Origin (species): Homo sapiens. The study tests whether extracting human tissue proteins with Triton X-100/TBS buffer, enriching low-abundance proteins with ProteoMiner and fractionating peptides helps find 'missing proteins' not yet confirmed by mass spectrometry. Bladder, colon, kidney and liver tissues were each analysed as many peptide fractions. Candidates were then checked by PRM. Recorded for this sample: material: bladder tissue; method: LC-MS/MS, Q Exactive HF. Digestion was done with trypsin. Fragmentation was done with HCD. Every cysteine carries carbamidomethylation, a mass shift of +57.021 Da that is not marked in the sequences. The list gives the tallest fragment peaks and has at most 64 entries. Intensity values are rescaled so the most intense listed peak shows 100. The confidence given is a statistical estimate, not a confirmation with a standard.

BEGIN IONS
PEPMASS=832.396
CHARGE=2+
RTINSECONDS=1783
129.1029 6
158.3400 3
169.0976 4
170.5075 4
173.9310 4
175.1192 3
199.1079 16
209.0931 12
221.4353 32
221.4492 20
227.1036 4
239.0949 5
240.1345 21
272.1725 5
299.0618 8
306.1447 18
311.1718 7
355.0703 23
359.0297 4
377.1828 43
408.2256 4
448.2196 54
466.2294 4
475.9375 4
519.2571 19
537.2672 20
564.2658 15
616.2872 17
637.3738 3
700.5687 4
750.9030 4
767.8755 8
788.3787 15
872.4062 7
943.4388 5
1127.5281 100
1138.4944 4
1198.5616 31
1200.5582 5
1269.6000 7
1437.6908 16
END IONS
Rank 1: EPPAAAPSAGGAAPCSPR
Estimated confidence: 99%
PTMs: only the fixed ones; Chemical formula: C69H110N22O24S; Monoisotopic mass: 1662.7784 Da; Cleavages seen: 10 of 17; From protein: Ankyrin repeat domain-containing protein SOWAHB (SOWAHB, A6NEL2)
Labelled peaks: 169.0976 is internal PA | 175.1192 is y1+ | 199.1079 is a2+ | 209.0931 is b2-H2O+ | 227.1036 is b2+ | 240.1345 is internal PAA | 272.1725 is y2+ | 306.1447 is b3-H2O+ | 311.1718 is internal PAAA | 377.1828 is b4-H2O+ | 408.2256 is internal PPAAA | 448.2196 is b5-H2O+ | 466.2294 is b5+ | 519.2571 is b6-H2O+ | 537.2672 is b6+ | 564.2658 is y12++ | 616.2872 is y5+ | 767.8755 is y17++ | 872.4062 is y9+ | 943.4388 is y10+ | 1127.5281 is y12+ | 1198.5616 is y13+ | 1269.6000 is y14+ | 1437.6908 is y16+